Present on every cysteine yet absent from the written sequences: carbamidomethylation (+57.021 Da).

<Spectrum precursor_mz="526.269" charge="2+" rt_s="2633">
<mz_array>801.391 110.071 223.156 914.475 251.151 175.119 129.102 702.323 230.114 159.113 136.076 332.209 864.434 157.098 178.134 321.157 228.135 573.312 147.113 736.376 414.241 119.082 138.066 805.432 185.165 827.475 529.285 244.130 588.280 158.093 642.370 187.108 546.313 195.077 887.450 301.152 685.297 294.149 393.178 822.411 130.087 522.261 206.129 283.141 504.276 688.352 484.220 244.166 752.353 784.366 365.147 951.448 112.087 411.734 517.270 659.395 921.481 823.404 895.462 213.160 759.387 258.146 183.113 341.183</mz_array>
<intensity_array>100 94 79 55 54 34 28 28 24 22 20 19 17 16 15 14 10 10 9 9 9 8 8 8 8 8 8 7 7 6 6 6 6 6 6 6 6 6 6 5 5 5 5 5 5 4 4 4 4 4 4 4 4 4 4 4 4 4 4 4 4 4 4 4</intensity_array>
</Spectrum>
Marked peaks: y1 175.119, y4 588.280, y5 702.323, y6 801.391, y7 914.475, b2 251.151, y1-NH3 158.093, y2-NH3 321.157, y3-NH3 484.220, y5-NH3 685.297, y6-NH3 784.366, b3-H2O 332.209, a2 223.156, p-H2O²⁺ 517.270, int(LV-CO) 185.165, int(LV) 213.160, int(VNS-H2O) 283.141, int(VNS) 301.152, int(NSY) 365.147, Imm-H 110.071, Imm-R-NH3 112.087, Imm-Y 136.076
Ranking:
* HLVNSYYR, probability 0.99
Modified residues: none | Elemental formula: C48H70N14O13 | Bond coverage: 5 of 7 | Protein's organism: Fusobacterium nucleatum | Neutral mass: 1050.523 Da
Probable co-eluting peptide: VGAATEVEM(ox)K (2+), giving y1 147.113, b2 157.098, b3 228.135, y2 294.149, y4 522.261, y6 752.353, y9 951.448

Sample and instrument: This sample is of Fusobacterium nucleatum subsp. nucleatum ATCC 23726 origin. Sample conditions: strain: ATCC 23726; material: cells; genome: NZ_CP028109.1. For digestion, trypsin was used. The instrument in this experiment was Orbitrap Fusion; ions were fragmented by HCD.